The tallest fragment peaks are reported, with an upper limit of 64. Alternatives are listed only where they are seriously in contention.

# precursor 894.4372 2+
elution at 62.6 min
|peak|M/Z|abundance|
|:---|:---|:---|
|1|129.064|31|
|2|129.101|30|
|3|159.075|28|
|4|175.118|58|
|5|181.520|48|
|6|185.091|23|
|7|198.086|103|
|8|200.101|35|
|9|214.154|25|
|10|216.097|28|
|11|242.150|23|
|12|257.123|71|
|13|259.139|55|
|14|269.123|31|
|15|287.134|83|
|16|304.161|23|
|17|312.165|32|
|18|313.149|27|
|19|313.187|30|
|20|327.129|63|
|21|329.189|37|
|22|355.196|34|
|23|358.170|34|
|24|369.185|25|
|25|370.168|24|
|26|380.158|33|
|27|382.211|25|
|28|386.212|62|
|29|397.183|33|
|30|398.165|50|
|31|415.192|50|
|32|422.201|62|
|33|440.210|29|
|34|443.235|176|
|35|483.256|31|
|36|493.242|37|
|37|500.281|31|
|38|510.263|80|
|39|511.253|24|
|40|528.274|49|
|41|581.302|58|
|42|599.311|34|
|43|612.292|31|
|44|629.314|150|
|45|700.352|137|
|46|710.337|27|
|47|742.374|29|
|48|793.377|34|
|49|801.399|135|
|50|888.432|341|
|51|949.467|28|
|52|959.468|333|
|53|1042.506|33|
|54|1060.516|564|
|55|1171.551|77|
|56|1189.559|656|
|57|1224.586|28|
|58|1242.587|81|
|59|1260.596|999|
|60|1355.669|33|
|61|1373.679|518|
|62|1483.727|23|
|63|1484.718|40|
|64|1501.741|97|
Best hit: GTGAQLAETASTAWGGPGR, 99%
Chemical formula: C75H118N24O27
Monoisotopic mass: 1786.8598 Da
Precursor mass error: +0.0 ppm
Explained intensity: 91%
Bonds covered: 16 of 18
Measured neutral mass: 1786.860 Da
Order taken from the database: G1-T2, P17-G18
Peak assignments:
internal-GA	129.064
b2+	159.075
y1+	175.118
b3-H2O+	198.086
internal-AQ	200.101
internal-QL-CO	214.154
b3+	216.097
internal-QL	242.150
internal-GAQ	257.123
a4+	259.139
b4-H2O+	269.123
b4+	287.134
y3-NH3+	312.165
internal-AQL	313.187
y3+	329.189
internal-TGAQ	358.170
y4-NH3+	369.185
y4+	386.212
b5-H2O+	397.183
b5-NH3+	398.165
b5+	415.192
y5+	443.235
a6+	500.281
b6-H2O+	510.263
b6-NH3+	511.253
b6+	528.274
b7-H2O+	581.302
b7+	599.311
y6-NH3+	612.292
y6+	629.314
y7+	700.352
b8-H2O+	710.337
y15-H2O++	742.374
y8+	801.399
y9+	888.432
y10+	959.468
y11-H2O+	1042.506
y11+	1060.516
y12-H2O+	1171.551
y12+	1189.559
y13-H2O+	1242.587
y13+	1260.596
y14-H2O+	1355.669
y14+	1373.679
y15-H2O+	1483.727
y15-NH3+	1484.718
y15+	1501.741

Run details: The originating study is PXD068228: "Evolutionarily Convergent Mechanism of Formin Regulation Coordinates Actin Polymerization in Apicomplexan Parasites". Organism of origin: Toxoplasma gondii ME49. The sample: strain: ME49; extract: in-gel tryptic digest. Proteolysis: trypsin. Mass spectrometer used: Orbitrap Eclipse.